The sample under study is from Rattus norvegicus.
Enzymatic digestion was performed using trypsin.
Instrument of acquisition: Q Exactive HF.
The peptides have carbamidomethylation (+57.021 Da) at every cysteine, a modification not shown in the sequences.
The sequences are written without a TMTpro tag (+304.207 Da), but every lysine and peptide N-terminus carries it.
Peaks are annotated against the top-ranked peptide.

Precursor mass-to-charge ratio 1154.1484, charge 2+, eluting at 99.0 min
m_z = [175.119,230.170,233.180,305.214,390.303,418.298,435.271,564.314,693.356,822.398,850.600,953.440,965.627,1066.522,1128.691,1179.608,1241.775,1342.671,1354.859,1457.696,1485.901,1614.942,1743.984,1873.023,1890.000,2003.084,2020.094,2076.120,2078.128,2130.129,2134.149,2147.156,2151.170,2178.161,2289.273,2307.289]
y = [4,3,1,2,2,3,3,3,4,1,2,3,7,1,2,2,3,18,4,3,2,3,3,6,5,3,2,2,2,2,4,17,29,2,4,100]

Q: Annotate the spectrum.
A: 175.12 [y1+ +R]; 435.27 [y3+ +FI]; 564.31 [y4+ +E]; 693.36 [y5+ +E]; 822.40 [y6+ +E]; 953.44 [y7+ +M]; 1066.52 [y8+ +L]; 1179.61 [y9+ +L]; 1342.67 [y10+ +Y]; 1457.70 [y11+ +D]; 1890.00 [y12+ +K]; 418.30 [b1+ +I]; 850.60 [b2+ +K]; 965.63 [b3+ +D]; 1128.69 [b4+ +Y]; 1241.78 [b5+ +L]; 1354.86 [b6+ +L]; 1485.90 [b7+ +M]; 1614.94 [b8+ +E]; 1743.98 [b9+ +E]; 1873.02 [b10+ +E]; 2020.09 [b11+ +F]; 2003.08 [b11-NH3+]; 390.30 [a1+]; 2307.29 [p+]; 305.21 [whole tag]

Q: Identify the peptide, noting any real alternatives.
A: IKDYLLMEEEFIR
Certainty: very strong
Not ruled out: -

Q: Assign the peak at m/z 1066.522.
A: m/z 1066.522: y8+, the last 8 residues (LMEEEFIR), charge 1+.

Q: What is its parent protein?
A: 26S proteasome regulatory subunit 4 (Psmc1, P62193), residues 68 to 80.

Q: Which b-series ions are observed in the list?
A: b1, b2, b3, b4, b5, b6, b7, b8, b9, b10 and b11.